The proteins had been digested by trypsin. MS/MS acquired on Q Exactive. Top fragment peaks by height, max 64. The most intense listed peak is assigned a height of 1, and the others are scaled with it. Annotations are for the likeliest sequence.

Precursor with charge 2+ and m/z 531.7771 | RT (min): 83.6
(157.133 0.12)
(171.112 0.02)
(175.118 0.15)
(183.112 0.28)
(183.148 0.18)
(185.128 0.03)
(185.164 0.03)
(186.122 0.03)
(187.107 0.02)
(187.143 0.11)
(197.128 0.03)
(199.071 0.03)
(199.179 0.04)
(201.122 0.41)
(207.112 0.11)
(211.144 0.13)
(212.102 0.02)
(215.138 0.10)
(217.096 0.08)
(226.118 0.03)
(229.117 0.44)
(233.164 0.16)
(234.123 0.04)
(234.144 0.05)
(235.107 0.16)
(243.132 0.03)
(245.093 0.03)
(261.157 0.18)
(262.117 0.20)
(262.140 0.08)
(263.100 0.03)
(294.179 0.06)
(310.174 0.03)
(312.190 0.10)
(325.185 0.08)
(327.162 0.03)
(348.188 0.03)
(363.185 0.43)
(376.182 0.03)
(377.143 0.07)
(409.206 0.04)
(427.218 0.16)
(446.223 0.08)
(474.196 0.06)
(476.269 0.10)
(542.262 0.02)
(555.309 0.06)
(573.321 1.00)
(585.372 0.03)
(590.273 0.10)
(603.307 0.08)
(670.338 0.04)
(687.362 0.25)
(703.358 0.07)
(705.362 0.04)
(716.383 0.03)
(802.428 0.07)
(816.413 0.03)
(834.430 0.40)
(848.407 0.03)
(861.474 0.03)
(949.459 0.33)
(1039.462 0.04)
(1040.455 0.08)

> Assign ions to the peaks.
573.321 (y5), 229.117 (b2), 363.185 (y3), 201.122 (a2), 834.430 (y7), 949.459 (y8), 687.362 (y6), 262.117 (internal FN), 183.148 (internal PI-28), 427.218 (internal PITD), 235.107 (internal DF-28), 211.144 (internal PI), 187.143 (internal IT-28), 476.269 (y4), 312.190 (internal PIT), 215.138 (internal IT), 262.140 (y2), 325.185 (internal NPI), 377.143 (internal DFN), 555.309 (y5-18), 474.196 (internal DFNP), 294.179 (internal PIT-18), 670.338 (y6-17), 409.206 (y7-17^2), 234.123 (internal FN-28), 263.100 (internal DF), 348.188 (a3), 816.413 (y7-18), 197.128 (internal IT-18), 376.182 (b3), 212.102 (internal NP)

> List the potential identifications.
- LDFNPITDK (very high, 99%)

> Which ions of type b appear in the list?
b2 and b3.

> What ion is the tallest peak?
The peak at m/z 573.321 belongs to y5, i.e. the last 5 residues (PITDK), charge 1+.